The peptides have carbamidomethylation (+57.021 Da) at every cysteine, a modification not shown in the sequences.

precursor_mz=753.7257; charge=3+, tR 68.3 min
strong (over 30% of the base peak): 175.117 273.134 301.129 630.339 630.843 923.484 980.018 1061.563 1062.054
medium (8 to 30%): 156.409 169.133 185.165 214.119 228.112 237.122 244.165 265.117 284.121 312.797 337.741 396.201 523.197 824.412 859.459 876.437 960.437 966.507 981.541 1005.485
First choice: HYLGAALLMAGRPAEAEAVYR
Confidence in the match: fairly high
Modifications: none
Molecular formula: C101H159N29O28S
Mass error: -3.4 ppm
Matched intensity: 55%
Backbone bonds with an ion: 7 of 20
Source protein: Uncharacterized protein (NITMOv2_4828, A0A0K2GJT0)
Location: 503-523
Neutral mass: 2258.155 Da
Order taken from the database: G4-A5, A6-R12, P13-E17, A18-Y20
Fragment annotation: 980.018 -> y19²⁺ | 301.129 -> b2 | 273.134 -> a2 | 923.484 -> y18²⁺ | 1061.563 -> y20²⁺ | 175.117 -> y1 | 396.201 -> b3-H2O | 1005.485 -> y9 | 859.459 -> y16²⁺ | 876.437 -> b17²⁺

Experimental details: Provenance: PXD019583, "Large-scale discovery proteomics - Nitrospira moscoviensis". The sample originates from Nitrospira moscoviensis. Experimental condition: run type: fraction series; strain: M-1; genome: NZ_CP011801.1; material: cells; medium: NOB mineral salts medium with nitrite; setting: membrane bioreactor, steady state; extract: soluble protein fraction, high pH reversed-phase fractionated; fraction: high pH fraction 8. Cleavage enzyme: trypsin. Recorded on Q Exactive.